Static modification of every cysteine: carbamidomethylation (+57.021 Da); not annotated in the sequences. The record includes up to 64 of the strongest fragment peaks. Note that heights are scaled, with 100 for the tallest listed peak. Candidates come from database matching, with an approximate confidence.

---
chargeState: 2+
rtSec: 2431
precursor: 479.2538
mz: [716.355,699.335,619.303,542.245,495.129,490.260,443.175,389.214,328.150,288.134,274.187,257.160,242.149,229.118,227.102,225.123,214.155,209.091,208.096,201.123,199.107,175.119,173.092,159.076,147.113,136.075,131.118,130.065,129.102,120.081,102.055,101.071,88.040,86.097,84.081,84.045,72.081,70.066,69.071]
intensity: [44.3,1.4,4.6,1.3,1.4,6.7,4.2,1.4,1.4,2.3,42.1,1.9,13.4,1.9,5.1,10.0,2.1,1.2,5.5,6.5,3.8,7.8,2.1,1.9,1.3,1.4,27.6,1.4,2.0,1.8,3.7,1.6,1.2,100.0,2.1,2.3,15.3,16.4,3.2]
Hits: {"IQPETDVR": "very strong, 99%"}
Chemical formula: C40H68N12O15
Calculated monoisotopic mass: 956.4927 Da
Mass error: +0.4 ppm
Intensity explained: 82%
Backbone bonds with an ion: 6 of 7
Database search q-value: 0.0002
Protein: Neural cell adhesion molecule 1a isoform X1 (ncam1a, A0AB32TEP5)
Residues: 155-162
Species: Danio rerio
Observed mass: 956.493 Da
Order taken from the database: I1-Q2
Peak assignments:
m/z 70.066: imm P
m/z 72.081: imm V
m/z 84.045: imm E-H2O
m/z 86.097: imm L/I
m/z 88.040: imm D
m/z 101.071: imm Q
m/z 102.055: imm E
m/z 175.119: y1
m/z 199.107: internal PE-CO
m/z 209.091: internal PE-H2O
m/z 214.155: a2
m/z 225.123: b2-NH3
m/z 227.102: internal PE
m/z 242.149: b2
m/z 257.160: y2-NH3
m/z 274.187: y2
m/z 328.150: internal PET
m/z 389.214: y3
m/z 443.175: internal PETD
m/z 490.260: y4
m/z 542.245: internal PETDV
m/z 619.303: y5
m/z 699.335: y6-NH3
m/z 716.355: y6

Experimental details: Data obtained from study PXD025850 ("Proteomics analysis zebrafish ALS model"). Sample source (organism): Danio rerio. Recorded for this sample: material: whole larvae; time: 6 days post fertilization. Protein cleavage by trypsin. Instrument = Q Exactive.